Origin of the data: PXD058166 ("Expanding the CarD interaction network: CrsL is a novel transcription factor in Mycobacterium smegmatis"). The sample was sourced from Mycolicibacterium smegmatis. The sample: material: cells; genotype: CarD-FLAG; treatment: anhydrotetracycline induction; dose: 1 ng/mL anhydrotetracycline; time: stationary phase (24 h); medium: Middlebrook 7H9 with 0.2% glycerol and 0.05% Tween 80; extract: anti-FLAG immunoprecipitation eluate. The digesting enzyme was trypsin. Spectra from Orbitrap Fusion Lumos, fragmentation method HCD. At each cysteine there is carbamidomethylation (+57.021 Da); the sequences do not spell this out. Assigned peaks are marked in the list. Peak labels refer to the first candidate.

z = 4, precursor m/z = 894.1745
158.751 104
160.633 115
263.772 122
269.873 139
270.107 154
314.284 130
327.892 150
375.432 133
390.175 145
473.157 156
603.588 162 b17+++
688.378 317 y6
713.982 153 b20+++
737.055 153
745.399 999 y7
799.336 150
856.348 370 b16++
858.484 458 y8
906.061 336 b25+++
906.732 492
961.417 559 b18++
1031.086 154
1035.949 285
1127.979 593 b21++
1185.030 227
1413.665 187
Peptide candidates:
#1 RMAASAPDAETHQDDDPLFADIYNAIGPSVMVR | 0.90
Elemental formula: C153H237N43O52S2
Mass error: +0.7 ppm
Explained intensity: 57%
Bond coverage: 8 of 32
Protein: Hydrogenase-2, large subunit (hybC, A0QUM7)
Protein positions: 363-395
Neutral mass: 3572.669 Da
Order taken from the database: R1-D16, F19-A20, I22-A25, P28-R33